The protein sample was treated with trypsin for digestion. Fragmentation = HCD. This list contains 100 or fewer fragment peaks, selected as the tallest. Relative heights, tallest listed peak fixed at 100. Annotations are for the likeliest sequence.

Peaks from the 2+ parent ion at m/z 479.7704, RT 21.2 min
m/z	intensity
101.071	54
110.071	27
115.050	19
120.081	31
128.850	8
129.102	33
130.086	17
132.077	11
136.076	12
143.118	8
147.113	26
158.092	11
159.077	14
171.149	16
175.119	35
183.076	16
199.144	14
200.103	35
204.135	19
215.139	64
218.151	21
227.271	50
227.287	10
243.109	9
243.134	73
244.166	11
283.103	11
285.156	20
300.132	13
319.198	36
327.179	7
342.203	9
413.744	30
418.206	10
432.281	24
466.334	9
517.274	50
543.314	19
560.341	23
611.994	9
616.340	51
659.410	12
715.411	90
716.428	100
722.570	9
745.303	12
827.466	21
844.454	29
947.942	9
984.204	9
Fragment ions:
101.071	imm(Q)
115.050	b(1)
129.102	y(1)-H2O
130.086	y(1)-NH3
147.113	y(1)
218.151	y(2)
243.109	b(2)
283.103	b(3)-NH3
285.156	int(QGV)
300.132	b(3)
319.198	y(3)
413.744	y(8)-H2O 2+
432.281	y(4)
543.314	y(5)-NH3
560.341	y(5)
659.410	y(6)
716.428	y(7)
827.466	y(8)-NH3
Top hit: (+43.01)-AQGVQLTAK
Confidence: 90%
Alternative assignments: -
Mods: carbamylation on the N-terminus; Formula: C40H71N13O14; Calculated mass: 957.5243 Da; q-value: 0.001